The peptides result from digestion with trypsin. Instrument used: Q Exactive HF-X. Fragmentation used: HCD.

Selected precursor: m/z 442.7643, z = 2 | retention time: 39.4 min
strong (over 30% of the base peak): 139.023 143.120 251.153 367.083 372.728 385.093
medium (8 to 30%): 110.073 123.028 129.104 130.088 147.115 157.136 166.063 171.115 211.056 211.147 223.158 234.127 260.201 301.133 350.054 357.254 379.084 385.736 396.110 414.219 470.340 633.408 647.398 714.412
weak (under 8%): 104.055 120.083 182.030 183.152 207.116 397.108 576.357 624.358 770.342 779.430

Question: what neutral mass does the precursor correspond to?
The value is 883.514 Da, the product of (m/z − 1.00728) and 2.

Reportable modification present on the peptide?
The answer is no.

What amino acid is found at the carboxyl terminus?
K, lysine.

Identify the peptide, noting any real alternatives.
AVEDIPIK (99%)

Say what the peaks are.
143.120,a2
147.115,y1
357.254,y3
714.412,y6
129.104,y1-H2O
470.340,y4
130.088,y1-NH3
171.115,b2
260.201,y2

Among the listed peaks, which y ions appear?
y1, y2, y3, y4 and y6.

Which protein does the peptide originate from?
Regulatory protein, TetR (C122C_1596, A0A9Q3SW05, Leuconostoc gasicomitatum), residues 118 to 125.

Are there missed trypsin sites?
Missed sites: 0.